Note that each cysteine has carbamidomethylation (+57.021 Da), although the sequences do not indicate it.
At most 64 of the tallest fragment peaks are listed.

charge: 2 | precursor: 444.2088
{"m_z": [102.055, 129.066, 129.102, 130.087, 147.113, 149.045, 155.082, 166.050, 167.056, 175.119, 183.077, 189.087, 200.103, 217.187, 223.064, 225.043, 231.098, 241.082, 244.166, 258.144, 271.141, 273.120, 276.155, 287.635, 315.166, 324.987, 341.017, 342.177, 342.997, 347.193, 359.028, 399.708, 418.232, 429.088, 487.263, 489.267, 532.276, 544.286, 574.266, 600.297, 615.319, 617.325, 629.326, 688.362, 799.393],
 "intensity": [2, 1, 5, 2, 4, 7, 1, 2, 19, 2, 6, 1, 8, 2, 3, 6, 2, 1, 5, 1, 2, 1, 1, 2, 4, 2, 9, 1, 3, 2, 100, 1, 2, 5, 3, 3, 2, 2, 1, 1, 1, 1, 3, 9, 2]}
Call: EEPAGEQK [strong]
PTMs: none
Monoisotopic mass: 886.4032 Da
Mass error: -0.2 ppm
Share of listed intensity explained: 11%
Species: Homo sapiens
Precursor neutral mass: 886.403 Da
Peaks accounted for:
102.055,a1
129.102,y1-H2O
130.087,y1-NH3
147.113,y1
231.098,a2
241.082,b2-H2O
258.144,y2-NH3
315.166,y6^2+
532.276,y5
629.326,y6

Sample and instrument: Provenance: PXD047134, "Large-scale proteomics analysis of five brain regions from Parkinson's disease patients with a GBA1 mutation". Sample origin: Homo sapiens. Sample details: material: brain tissue; clinical group: control. Proteins were subjected to digestion with trypsin. Instrument = Q Exactive HF; fragmentation = HCD.